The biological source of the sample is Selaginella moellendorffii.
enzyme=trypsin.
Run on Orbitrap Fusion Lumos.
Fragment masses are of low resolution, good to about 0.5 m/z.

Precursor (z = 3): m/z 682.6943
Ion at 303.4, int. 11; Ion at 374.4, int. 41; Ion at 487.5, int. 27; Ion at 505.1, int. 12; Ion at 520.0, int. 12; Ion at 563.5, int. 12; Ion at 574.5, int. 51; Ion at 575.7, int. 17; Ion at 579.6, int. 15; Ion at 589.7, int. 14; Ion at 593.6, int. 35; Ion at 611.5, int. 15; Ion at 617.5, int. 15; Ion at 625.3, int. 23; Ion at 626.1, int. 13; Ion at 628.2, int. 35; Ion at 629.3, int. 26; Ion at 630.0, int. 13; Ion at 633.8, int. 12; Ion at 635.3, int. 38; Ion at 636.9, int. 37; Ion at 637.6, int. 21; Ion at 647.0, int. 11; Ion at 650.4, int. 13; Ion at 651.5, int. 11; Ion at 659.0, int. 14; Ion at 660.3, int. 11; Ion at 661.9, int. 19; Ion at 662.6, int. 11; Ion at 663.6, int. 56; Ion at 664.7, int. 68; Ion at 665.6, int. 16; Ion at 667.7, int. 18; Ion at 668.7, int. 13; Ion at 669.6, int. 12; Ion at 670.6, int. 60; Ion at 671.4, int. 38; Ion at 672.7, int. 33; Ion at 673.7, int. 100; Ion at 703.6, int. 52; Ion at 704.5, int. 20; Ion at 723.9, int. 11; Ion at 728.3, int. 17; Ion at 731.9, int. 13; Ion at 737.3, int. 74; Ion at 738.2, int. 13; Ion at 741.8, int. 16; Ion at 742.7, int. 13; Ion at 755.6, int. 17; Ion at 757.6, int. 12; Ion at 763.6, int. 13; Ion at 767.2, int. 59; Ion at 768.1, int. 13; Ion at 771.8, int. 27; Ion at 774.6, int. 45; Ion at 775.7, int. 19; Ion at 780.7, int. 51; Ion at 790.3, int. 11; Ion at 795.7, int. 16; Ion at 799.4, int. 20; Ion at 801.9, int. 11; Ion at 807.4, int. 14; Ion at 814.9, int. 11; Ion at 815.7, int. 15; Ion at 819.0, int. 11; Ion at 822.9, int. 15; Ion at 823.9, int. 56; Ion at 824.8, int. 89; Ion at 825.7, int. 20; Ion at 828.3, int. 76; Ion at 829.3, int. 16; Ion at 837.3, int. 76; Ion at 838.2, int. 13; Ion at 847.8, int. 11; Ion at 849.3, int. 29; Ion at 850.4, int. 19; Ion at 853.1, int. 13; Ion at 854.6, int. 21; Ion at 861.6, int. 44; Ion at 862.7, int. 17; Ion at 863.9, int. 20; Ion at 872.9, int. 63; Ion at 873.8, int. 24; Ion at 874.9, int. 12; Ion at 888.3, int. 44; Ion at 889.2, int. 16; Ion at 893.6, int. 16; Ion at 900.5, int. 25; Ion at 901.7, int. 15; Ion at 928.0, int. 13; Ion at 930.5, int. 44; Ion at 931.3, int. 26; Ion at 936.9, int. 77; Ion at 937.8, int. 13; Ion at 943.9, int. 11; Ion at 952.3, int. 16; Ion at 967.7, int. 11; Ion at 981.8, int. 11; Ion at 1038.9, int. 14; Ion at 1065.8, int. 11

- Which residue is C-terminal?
  That is arginine (R).

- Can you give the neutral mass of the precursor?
  From (m/z − 1.00728) × 3 we get 2045.061 Da.

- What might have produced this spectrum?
  IGAVHSVVFAGFSAESLAQR - confident, 99%

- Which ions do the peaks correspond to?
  {"303.4": "y2", "374.4": "y3", "487.5": "y4", "520.0": "b11 2+", "574.5": "y5", "575.7": "y5 13C", "593.6": "b12 2+", "636.9": "b13 2+", "703.6": "y6", "704.5": "y6 13C", "737.3": "b15 2+", "741.8": "y14 2+", "763.6": "b8", "774.6": "y7", "775.7": "y7 13C", "780.7": "b16 2+", "837.3": "b17 2+", "861.6": "y8", "862.7": "y8 13C", "872.9": "b18 2+", "936.9": "b19 2+", "981.8": "b10", "1065.8": "y10"}

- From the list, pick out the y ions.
  y2, y3, y4, y5, y6, y7, y8, y10 and y14.

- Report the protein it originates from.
  Acetyl-coenzyme A synthetase (SELMODRAFT_165668, D8QVV8), residues 169 to 188 (other genes whose proteins hold it: 1).